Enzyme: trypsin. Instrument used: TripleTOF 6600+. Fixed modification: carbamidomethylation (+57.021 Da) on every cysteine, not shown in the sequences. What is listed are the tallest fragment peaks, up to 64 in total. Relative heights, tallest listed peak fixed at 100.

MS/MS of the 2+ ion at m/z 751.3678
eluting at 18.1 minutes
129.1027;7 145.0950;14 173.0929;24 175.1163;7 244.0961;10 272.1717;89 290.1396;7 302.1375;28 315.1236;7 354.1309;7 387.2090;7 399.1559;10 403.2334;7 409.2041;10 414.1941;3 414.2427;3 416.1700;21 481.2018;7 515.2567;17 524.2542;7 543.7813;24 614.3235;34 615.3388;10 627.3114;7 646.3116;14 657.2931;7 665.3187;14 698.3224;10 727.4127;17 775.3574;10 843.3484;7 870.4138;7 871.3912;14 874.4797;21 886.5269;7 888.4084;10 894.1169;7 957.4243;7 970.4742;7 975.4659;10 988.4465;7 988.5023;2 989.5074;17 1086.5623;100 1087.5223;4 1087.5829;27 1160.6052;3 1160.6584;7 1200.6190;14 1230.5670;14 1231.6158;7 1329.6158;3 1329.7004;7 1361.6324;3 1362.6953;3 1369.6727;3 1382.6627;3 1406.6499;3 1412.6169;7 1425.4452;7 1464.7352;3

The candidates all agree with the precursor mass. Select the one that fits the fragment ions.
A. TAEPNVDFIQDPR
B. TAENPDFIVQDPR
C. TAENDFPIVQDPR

TAENPDFIVQDPR, listed as B. Matched b and y ions by option: 9 for A, 16 for B and 14 for C.

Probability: 99%
Interpreted peaks:
y1+ 175.1163
y2+ 272.1717
y4+ 515.2567
y5+ 614.3235
y6+ 727.4127
y7+ 874.4797
y8+ 989.5074
y9+ 1086.5623
y9++ 543.7813
y10+ 1200.6190
y11++ 665.3187
b2+ 173.0929
b3+ 302.1375
b4+ 416.1700
b8+ 888.4084
b11+ 1230.5670
y12-H2O+ 1382.6627
b4-NH3+ 399.1559
b8-H2O+ 870.4138
b8-NH3+ 871.3912
a2+ 145.0950